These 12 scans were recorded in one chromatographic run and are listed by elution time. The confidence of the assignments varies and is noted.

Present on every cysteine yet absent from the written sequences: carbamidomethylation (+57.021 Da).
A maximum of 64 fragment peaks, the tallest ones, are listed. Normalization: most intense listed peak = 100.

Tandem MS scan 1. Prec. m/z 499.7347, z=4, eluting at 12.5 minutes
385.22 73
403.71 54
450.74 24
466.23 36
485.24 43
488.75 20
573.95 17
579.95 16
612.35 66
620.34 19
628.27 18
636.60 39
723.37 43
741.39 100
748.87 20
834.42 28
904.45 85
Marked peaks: 385.22 (y3 +HTK); 612.35 (y5 +NL); 741.39 (y6 +E); 904.45 (y7 +Y); 628.27 (b10++); 723.37 (y6-H2O)
Suggested sequence: TS[+79.9663]SKHKEDVYENLHTK - doubtful / TSS[+79.9663]KHKEDVYENLHTK - doubtful / T[+79.9663]SSKHKEDVYENLHTK - doubtful
The peaks do not settle the modification site.
Measured neutral mass: 1994.910 Da

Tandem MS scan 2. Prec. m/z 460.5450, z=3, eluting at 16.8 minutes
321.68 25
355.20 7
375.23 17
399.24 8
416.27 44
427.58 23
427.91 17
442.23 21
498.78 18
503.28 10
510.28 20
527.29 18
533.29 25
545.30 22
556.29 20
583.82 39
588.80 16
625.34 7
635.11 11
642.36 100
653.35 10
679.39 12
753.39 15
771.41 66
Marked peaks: 545.30 (y4); 642.36 (y5 +P); 321.68 (y5++); 771.41 (y6 +E); 498.78 (y8++ +PK); 399.24 (y3-NH3); 527.29 (y4-H2O); 625.34 (y5-NH3); 753.39 (y6-H2O); 533.29 (y9-H3PO4++)
Suggested sequence: SES[+79.9663]PKEPEQLR - fairly confident
Calculated mass: 1378.6130 Da; Bonds covered: 4 of 10; Measured neutral mass: 1378.613 Da

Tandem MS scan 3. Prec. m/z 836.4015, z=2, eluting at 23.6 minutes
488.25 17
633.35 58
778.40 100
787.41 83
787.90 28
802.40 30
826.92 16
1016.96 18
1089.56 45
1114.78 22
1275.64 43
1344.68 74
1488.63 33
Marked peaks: 488.25 (y4); 802.40 (y7 +SQV); 1089.56 (y10 +SSI); 1275.64 (y12 +SV); 1344.68 (y13-H3PO4); 787.41 (precursor-H3PO4++)
Suggested sequence: KTS[+79.9663]SVSSISQVSPER - tentative / KTSS[+79.9663]VSSISQVSPER - doubtful
The peaks do not settle the modification site.
Measured neutral mass: 1670.788 Da

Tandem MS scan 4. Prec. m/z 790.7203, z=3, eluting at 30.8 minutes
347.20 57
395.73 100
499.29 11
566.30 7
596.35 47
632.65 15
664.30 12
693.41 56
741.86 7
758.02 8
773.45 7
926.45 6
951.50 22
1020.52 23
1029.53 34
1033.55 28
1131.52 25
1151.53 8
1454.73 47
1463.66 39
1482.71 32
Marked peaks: 596.35 (y6); 693.41 (y7 +P); 395.73 (y8++ +P); 951.50 (y19++); 1029.53 (y21-H3PO4++); 1482.71 (b15-H3PO4); 741.86 (b15-H3PO4++)
Suggested sequence: TLSS[+79.9663]PSNRPSGETSVPPPPAVGR - leaning / TLS[+79.9663]SPSNRPSGETSVPPPPAVGR - doubtful
The peaks do not settle the modification site.
Measured neutral mass: 2369.139 Da

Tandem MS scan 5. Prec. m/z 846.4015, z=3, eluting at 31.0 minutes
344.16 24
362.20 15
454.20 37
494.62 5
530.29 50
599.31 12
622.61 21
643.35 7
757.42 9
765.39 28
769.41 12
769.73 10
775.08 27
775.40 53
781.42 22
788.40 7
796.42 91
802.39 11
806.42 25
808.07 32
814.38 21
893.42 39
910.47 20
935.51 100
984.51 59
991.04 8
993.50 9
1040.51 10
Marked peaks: 362.20 (y3 +SQK); 530.29 (y5 +PA); 893.42 (y8 +PVS[+79.9663]); 344.16 (b3 +QSQ); 765.39 (b13++); 599.31 (y6-H3PO4); 910.47 (y9-H3PO4); 806.42 (y15-H3PO4++); 984.51 (y18-H3PO4++); 454.20 (b4-H2O); 814.38 (b14-NH3++)
Suggested sequence: QSQQPMKPIS[+79.9663]PVKDPVS[+79.9663]PASQK - fairly confident
Calculated mass: 2536.1798 Da; Bonds covered: 5 of 21; Measured neutral mass: 2536.183 Da

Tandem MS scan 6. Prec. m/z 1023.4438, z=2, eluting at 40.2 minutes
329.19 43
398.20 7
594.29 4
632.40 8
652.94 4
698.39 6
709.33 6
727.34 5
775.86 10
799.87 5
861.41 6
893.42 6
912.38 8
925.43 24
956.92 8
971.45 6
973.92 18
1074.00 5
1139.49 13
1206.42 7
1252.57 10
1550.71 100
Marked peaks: 329.19 (y3 +PGR); 861.41 (y8); 1139.49 (y10 +DY); 1252.57 (y11 +L); 727.34 (y13++ +NS); 1550.71 (y14 +P); 775.86 (y14++); 398.20 (b4-H3PO4)
Suggested sequence: S[+79.9663]QSLPNSLDYTQTSDPGR - leaning / SQS[+79.9663]LPNSLDYTQTSDPGR - doubtful
The peaks do not settle the modification site.
Measured neutral mass: 2044.873 Da

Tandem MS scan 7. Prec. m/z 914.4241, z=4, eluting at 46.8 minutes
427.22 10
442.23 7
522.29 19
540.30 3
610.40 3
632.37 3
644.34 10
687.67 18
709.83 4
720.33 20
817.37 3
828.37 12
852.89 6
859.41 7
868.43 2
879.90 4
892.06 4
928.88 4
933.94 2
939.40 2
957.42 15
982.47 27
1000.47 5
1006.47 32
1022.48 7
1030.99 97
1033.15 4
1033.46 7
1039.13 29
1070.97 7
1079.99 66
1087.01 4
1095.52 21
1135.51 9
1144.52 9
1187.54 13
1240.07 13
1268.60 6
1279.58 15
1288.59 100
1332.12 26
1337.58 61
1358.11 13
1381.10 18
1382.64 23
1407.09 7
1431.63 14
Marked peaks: 644.34 (y5); 709.83 (y11++); 817.37 (y13++ +SQ); 852.89 (y14++ +A); 1079.99 (y18++); 720.33 (y18+++); 1144.52 (y19++ +E); 1337.58 (y23++); 892.06 (y23+++); 1381.10 (y24++ +S); 1431.63 (y25++ +T); 1039.13 (y28+++ +PGV); 427.22 (b4); 540.30 (b5 +I); 868.43 (y15-H3PO4++); 933.94 (y16-H3PO4++); 982.47 (y17-H3PO4++); 1030.99 (y18-H3PO4++); 1070.97 (y18-H2O++); 1095.52 (y19-H3PO4++); 1135.51 (y19-H2O++); 1240.07 (y22-H3PO4++); 1288.59 (y23-H3PO4++); 1332.12 (y24-H3PO4++); 1382.64 (y25-H3PO4++); 522.29 (b5-H2O); 442.23 (internal PGVTS)
Suggested sequence: DLPTIPGVTSPSSDEPPMEASQSHLRNS[+79.9663]PEDKR - leaning / DLPTIPGVTSPSSDEPPMEASQS[+79.9663]HLRNSPEDKR - doubtful
The peaks do not settle the modification site.
Measured neutral mass: 3653.667 Da

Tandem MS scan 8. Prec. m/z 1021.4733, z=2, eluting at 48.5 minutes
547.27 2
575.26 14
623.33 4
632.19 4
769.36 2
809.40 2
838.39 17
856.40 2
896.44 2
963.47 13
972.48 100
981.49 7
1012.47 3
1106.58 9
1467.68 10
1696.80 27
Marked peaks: 623.33 (y5); 809.40 (y7 +GE); 896.44 (y8 +S); 1106.58 (y10 +PL); 1467.68 (y13 +PPS[+79.9663]); 575.26 (b5); 769.36 (b7 +PP); 838.39 (b8-H3PO4); 1696.80 (b16-H3PO4); 972.48 (precursor-H3PO4++); 1012.47 (precursor-H2O++)
Suggested sequence: REMASPPS[+79.9663]PLSGEFLDTK - fairly confident
Calculated mass: 2040.9228 Da; Bonds covered: 6 of 17; Measured neutral mass: 2040.932 Da

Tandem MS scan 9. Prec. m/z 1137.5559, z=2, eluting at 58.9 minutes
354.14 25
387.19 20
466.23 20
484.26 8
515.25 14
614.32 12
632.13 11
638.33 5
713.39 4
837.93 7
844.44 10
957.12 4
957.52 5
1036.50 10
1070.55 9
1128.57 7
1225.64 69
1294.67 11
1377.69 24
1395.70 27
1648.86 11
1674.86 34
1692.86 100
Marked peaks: 515.25 (y4); 614.32 (y5 +V); 713.39 (y6 +V); 844.44 (y7 +M); 957.52 (y8 +L); 1128.57 (y10 +GN); 1225.64 (y11 +P); 484.26 (b4); 1294.67 (y12-H3PO4); 1395.70 (y13-H3PO4); 1692.86 (y16-H3PO4); 354.14 (b3-NH3)
Suggested sequence: QQNLPTVTS[+79.9663]PGNLMVVQPDR - fairly confident
Calculated mass: 2273.0875 Da; Bonds covered: 8 of 19; Measured neutral mass: 2273.097 Da

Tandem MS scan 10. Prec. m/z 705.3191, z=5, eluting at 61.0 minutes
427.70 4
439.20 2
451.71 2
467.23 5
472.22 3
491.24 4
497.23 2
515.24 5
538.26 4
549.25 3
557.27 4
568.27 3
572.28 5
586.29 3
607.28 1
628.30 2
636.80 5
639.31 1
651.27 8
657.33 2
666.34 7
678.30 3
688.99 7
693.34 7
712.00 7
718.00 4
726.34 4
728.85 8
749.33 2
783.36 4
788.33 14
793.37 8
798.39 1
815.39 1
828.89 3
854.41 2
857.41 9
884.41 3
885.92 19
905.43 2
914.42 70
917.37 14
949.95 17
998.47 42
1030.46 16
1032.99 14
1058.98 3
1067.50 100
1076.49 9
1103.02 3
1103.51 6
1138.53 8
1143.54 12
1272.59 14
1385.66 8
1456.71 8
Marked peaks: 491.24 (y4); 651.27 (y5 +C); 788.33 (y6 +H); 917.37 (y7 +E); 1030.46 (y8 +L); 1143.54 (y9 +L); 572.28 (y9++); 1272.59 (y10 +E); 636.80 (y10++); 1385.66 (y11 +L); 693.34 (y11++); 1456.71 (y12 +A); 728.85 (y12++); 793.37 (y13++ +E); 828.89 (y14++ +A); 857.41 (y15++ +G); 885.92 (y16++ +G); 914.42 (y17++ +G); 949.95 (y18++ +A); 998.47 (y19++ +P); 515.24 (b6); 586.29 (b7 +A); 657.33 (b8 +A); 815.39 (b10 +SA); 905.43 (y17-H2O++); 1032.99 (y20-H3PO4++); 1076.49 (y21-H3PO4++); 497.23 (b6-H2O); 568.27 (b7-H2O); 639.31 (b8-H2O); 726.34 (b9-H2O); 884.41 (b11-H2O)
Suggested sequence: STAPSAAASASASAAASS[+79.9663]PAGGGAEALELLEHCGVCR - leaning / STAPSAAASASAS[+79.9663]AAASSPAGGGAEALELLEHCGVCR - doubtful / STAPSAAASAS[+79.9663]ASAAASSPAGGGAEALELLEHCGVCR - doubtful
The peaks do not settle the modification site.
Measured neutral mass: 3521.559 Da

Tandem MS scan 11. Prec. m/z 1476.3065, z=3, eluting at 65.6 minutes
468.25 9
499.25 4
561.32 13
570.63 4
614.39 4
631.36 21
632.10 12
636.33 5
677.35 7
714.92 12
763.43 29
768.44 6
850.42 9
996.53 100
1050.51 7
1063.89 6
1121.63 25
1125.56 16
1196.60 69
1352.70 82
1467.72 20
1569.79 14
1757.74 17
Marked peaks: 768.44 (y8); 996.53 (y10 +PM); 1125.56 (y11 +E); 1196.60 (y12 +A); 1352.70 (y14 +GV); 1467.72 (y15 +D); 850.42 (y17++ +MT); 636.33 (b6-NH3)
Suggested sequence: LSNPQIEWQNSTIDS[+79.9663]EDGEQFDNMTDGVAEPMHGSLAGVK - doubtful / LSNPQIEWQNS[+79.9663]TIDSEDGEQFDNMTDGVAEPMHGSLAGVK - doubtful / LSNPQIEWQNST[+79.9663]IDSEDGEQFDNMTDGVAEPMHGSLAGVK - doubtful / LS[+79.9663]NPQIEWQNSTIDSEDGEQFDNMTDGVAEPMHGSLAGVK - doubtful
The peaks do not settle the modification site.
Measured neutral mass: 4425.898 Da

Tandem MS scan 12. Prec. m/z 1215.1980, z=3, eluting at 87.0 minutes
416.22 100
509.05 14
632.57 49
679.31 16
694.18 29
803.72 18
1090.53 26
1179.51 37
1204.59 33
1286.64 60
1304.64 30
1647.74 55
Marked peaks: 416.22 (y4); 1179.51 (y10); 1090.53 (b10); 1304.64 (b12 +LT); 1286.64 (b12-H2O)
Suggested sequence: ADPNHLVDDLLTPCS[+79.9663]PGDPGAIEMTWMDVPGDK - tentative
Measured neutral mass: 3642.572 Da

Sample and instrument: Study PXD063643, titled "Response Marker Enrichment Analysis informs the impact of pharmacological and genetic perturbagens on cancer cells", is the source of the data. Sample: Homo sapiens. Experimental condition: strain: MV4-11; material: acute myeloid leukaemia cell line cells; health: acute myeloid leukaemia; treatment: cytarabine; dose: 2 µM; time: 2 h; extract: phosphopeptide enrichment (TiO2). Proteins were digested with trypsin. Acquired on Q Exactive.